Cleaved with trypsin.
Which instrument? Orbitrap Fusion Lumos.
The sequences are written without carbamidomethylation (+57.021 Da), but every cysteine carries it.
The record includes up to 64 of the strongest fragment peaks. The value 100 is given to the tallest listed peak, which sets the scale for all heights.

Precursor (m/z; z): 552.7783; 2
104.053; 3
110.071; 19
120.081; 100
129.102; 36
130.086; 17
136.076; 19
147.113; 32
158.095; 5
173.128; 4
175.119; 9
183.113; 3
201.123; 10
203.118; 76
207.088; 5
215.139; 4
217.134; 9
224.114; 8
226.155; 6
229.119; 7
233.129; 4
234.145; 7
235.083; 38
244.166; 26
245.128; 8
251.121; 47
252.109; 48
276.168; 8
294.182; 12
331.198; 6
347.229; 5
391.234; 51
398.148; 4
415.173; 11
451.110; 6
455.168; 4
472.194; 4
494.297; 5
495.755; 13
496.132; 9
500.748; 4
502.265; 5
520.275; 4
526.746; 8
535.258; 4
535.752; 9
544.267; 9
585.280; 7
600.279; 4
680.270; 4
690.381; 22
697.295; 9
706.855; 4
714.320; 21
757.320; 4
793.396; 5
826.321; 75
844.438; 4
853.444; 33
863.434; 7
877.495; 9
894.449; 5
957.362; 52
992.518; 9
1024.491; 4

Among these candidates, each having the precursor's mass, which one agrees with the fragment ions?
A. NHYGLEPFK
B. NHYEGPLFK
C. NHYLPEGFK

Selected: A, NHYGLEPFK.

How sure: 99%
Fragment ions: {"y1": 147.113, "y2": 294.182, "y3": 391.234, "y4": 520.275, "y6": 690.381, "y7": 853.444, "y8²⁺": 495.755, "b2": 252.109, "b3": 415.173, "b4": 472.194, "b5": 585.280, "b6": 714.320, "y1-H2O": 129.102, "y1-NH3": 130.086, "y4-H2O": 502.265, "b2-NH3": 235.083, "b3-NH3": 398.148, "b4-NH3": 455.168, "b6-NH3": 697.295, "a2": 224.114, "precursor-NH3²⁺": 544.267, "PF-CO internal": 217.134, "PF internal": 245.128, "imm. H": 110.071, "imm. F": 120.081, "imm. Y": 136.076}